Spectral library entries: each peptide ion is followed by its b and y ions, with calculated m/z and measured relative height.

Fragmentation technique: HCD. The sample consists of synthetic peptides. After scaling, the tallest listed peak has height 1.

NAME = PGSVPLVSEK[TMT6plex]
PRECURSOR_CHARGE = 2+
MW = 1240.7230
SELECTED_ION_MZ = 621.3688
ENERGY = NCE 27
155.081,0.07 [b2]
242.114,0.29 [b3]
341.182,0.60 [b4]
376.276,0.09 [y1]
438.235,0.03 [b5]
451.281,0.39 [y6^2]
500.816,0.05 [y7^2]
505.318,0.08 [y2]
551.319,0.04 [b6]
592.350,0.43 [y3]
650.387,0.06 [b7]
691.419,0.17 [y4]
804.503,0.06 [y5]
901.556,1.00 [y6]
1087.656,0.01 [y8]
$$$$

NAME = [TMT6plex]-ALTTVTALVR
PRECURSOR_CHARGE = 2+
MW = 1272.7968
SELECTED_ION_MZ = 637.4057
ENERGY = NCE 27
175.119,1.00 [y1]
274.187,0.05 [y2]
301.207,0.61 [b1]
414.291,0.43 [b2]
458.309,0.05 [y4]
515.339,0.22 [b3]
559.356,0.11 [y5]
616.387,0.30 [b4]
658.425,0.09 [y6]
715.455,0.20 [b5]
759.472,0.21 [y7]
816.503,0.16 [b6]
860.520,0.48 [y8]
887.540,0.46 [b7]
973.604,0.48 [y9]
1000.624,0.47 [b8]
1099.692,0.42 [b9]
$$$$

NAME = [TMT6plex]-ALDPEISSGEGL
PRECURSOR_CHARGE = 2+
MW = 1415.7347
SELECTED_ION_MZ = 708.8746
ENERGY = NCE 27
132.102,0.10 [y1]
189.123,0.24 [y2]
318.166,0.08 [y3]
375.187,0.11 [y4]
414.291,0.04 [b2]
462.219,0.18 [y5]
529.318,0.55 [b3]
549.251,0.20 [y6]
755.414,0.89 [b5]
868.498,1.00 [b6]
955.530,0.48 [b7]
1042.562,0.25 [b8]
1099.583,0.16 [b9]
1228.626,0.10 [b10]
$$$$

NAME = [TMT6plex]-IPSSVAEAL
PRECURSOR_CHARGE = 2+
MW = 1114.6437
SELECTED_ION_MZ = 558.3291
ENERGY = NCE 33
132.102,0.30 [y1]
203.139,0.39 [y2]
343.254,0.34 [b1]
527.339,0.06 [b3]
614.371,0.65 [b4]
713.440,1.00 [b5]
784.477,0.81 [b6]
913.519,0.58 [b7]
984.556,0.09 [b8]
$$$$

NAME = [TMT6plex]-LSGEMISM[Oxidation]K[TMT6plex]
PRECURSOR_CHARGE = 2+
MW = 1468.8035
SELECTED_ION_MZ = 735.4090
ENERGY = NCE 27
343.254,1.00 [b1]
376.276,0.51 [y1]
430.286,0.32 [b2]
487.308,0.12 [b3]
523.311,0.10 [y2]
610.343,0.48 [y3]
616.350,0.56 [b4]
723.427,0.12 [y4]
747.391,0.39 [b5]
854.468,0.22 [y5]
860.475,0.44 [b6]
947.507,0.16 [b7]
1040.532,0.16 [y7]
1094.542,0.08 [b8]
1127.564,0.38 [y8]
$$$$

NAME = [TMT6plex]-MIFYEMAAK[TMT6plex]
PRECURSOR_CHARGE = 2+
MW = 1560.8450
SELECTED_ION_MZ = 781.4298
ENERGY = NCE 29
361.211,0.96 [b1]
376.276,0.51 [y1]
447.313,0.50 [y2]
474.295,1.00 [b2]
518.350,0.38 [y3]
621.363,0.56 [b3]
649.390,0.55 [y4]
778.433,0.50 [y5]
784.427,0.41 [b4]
913.469,0.50 [b5]
941.496,0.50 [y6]
1044.510,0.24 [b6]
1088.565,0.69 [y7]
1115.547,0.23 [b7]
1186.584,0.23 [b8]
1201.649,0.43 [y8]
$$$$

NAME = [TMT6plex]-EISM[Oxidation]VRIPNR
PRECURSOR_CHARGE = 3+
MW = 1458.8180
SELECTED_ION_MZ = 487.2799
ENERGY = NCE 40
175.119,0.94 [y1]
193.611,0.07 [y3^2]
250.153,0.01 [y4^2]
289.162,0.08 [y2]
328.204,0.04 [y5^2]
359.213,0.68 [b1]
377.738,0.17 [y6^2]
386.215,1.00 [y3]
472.297,0.50 [b2]
481.271,0.19 [b6^2]
494.771,0.01 [y8^2]
499.299,0.48 [y4]
537.813,0.02 [b7^2]
551.313,0.01 [y9^2]
559.329,0.63 [b3]
643.360,0.19 [b9^2]
655.400,0.02 [y5]
706.364,0.11 [b4]
754.468,0.01 [y6]
805.433,0.02 [b5]
$$$$

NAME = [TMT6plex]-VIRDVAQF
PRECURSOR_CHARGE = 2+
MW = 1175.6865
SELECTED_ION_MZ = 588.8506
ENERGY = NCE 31
166.086,0.19 [y1]
294.145,0.09 [y2]
329.239,0.13 [b1]
357.229,0.57 [b4^2]
406.763,0.08 [b5^2]
442.282,0.23 [b6^2]
506.311,1.00 [b7^2]
713.451,0.05 [b4]
735.378,0.04 [y6]
812.519,0.07 [b5]
848.462,0.26 [y7]
883.556,0.23 [b6]
1011.615,0.11 [b7]
$$$$